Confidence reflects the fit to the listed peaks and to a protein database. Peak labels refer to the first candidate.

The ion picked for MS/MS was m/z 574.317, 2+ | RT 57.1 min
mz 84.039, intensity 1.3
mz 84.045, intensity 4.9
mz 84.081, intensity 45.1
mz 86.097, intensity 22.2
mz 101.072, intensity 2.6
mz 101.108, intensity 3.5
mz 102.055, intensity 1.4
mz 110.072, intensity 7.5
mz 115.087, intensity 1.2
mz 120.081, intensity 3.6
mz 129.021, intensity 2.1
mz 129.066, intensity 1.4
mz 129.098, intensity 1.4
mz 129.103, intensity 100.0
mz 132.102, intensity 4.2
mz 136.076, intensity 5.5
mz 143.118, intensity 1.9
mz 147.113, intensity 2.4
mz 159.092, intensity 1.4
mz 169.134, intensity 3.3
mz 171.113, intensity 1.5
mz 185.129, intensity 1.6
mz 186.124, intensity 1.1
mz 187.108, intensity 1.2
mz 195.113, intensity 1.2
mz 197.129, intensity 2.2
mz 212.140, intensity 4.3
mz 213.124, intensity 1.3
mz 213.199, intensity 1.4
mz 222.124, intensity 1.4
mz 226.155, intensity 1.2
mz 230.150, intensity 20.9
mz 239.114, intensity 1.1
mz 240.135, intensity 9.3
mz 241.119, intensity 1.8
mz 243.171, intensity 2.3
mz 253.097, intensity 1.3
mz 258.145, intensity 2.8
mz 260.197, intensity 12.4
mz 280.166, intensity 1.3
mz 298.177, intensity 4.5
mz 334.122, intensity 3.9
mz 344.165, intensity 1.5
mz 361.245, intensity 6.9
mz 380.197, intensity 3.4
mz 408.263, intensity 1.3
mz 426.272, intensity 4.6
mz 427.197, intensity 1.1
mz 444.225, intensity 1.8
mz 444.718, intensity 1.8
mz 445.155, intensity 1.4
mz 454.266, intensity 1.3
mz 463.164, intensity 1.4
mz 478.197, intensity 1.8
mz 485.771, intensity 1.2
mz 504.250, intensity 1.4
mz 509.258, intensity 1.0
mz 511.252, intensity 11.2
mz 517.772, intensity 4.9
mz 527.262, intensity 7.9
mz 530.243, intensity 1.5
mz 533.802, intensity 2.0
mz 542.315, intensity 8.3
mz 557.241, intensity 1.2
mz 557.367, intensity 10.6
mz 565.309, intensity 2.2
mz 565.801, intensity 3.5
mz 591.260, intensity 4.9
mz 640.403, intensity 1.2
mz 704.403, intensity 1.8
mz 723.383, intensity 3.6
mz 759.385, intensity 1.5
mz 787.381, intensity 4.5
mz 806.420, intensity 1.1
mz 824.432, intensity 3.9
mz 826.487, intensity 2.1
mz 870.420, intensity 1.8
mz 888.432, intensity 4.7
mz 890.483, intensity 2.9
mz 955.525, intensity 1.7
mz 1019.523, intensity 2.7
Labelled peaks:
y1	132.102
y2	260.197
y3	361.245
y5	557.367
y6	704.403
y7	890.483
y8	1019.523
b2	258.145
b3	444.225
b4	591.260
b6	787.381
b7	888.432
b7 2+	444.718
y2-NH3	243.171
y6-CH4SO	640.403
y7-CH4SO	826.487
y8-CH4SO	955.525
b2-H2O	240.135
b2-NH3	241.119
b3-NH3	427.197
b4-CH4SO	527.262
b6-CH4SO	723.383
b7-CH4SO	824.432
b7-H2O	870.420
a1	101.108
a2	230.150
a6	759.385
precursor-CH4SO 2+	542.315
precursor-H2O 2+	565.309
precursor-NH3 2+	565.801
PVT-H2O internal	280.166
PVT internal	298.177
M[Oxidation]PV internal	344.165
PVTK internal	426.272
EWM[Oxidation]-H2O internal	445.155
EWM[Oxidation] internal	463.164
WM[Oxidation]PV internal	530.243
immonium E-H2O	84.045
immonium K-NH3	84.081
immonium L/I	86.097
immonium E	102.055
immonium W	159.092
Matches:
  KEWM[Oxidation]PVTKL [99%]
Mods: oxidation on M4
Formula: C53H86N12O14S
Calculated mass: 1146.6107 Da
Matched intensity: 55%
Source protein: Small ribosomal subunit protein uS5 (RPS2, P15880)
Protein positions: 58-66
Neutral mass: 1146.619 Da
Residues whose order the peaks leave open: P5-V6

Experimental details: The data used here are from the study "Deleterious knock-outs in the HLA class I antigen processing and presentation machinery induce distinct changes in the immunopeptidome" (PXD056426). The sample analysed here came from Homo sapiens. Conditions of this sample: strain: HAP1; material: cultured cells; extract: HLA class I immunopeptides (W6/32 immunoprecipitation). The experiment did not involve protease digestion of the sample. Acquired on Q Exactive HF with HCD.